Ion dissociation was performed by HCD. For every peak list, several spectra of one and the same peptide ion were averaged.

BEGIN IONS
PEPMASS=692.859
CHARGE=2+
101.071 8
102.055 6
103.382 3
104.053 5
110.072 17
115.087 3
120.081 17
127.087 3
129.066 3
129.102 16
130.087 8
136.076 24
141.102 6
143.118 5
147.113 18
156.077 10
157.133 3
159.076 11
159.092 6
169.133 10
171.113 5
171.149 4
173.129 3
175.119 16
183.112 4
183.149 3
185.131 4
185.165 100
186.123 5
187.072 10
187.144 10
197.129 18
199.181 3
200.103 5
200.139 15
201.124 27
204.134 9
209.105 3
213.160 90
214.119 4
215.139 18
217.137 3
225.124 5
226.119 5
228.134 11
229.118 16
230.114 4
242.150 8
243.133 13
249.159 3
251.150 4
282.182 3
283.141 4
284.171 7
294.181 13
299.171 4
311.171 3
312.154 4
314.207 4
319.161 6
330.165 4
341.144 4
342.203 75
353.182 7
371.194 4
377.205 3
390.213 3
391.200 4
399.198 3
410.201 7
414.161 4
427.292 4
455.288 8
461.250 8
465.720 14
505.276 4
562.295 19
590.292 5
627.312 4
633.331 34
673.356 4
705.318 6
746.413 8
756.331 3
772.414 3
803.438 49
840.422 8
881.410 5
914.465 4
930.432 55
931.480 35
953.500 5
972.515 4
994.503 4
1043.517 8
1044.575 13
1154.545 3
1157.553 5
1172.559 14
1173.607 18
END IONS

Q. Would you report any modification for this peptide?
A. No.

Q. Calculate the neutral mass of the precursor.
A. 1383.703 Da, calculated as (m/z − 1.00728) × 2.

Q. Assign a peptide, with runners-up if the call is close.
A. IVELPQDEAGWK - near certain

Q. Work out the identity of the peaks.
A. 147.113: y1+, 390.213: y3+, 461.250: y4+, 590.292: y5+, 705.318: y6+, 930.432: y8+, 465.720: y8++, 1043.517: y9+, 1172.559: y10+, 213.160: b2+, 342.203: b3+, 455.288: b4+, 129.102: y1-H2O+, 130.087: y1-NH3+, 1154.545: y10-H2O+, 627.312: y11-H2O++, 185.165: a2+, 314.207: a3+, 427.292: a4+, 341.144: int(PQD), 101.071: imm(Q), 102.055: imm(E), 159.092: imm(W)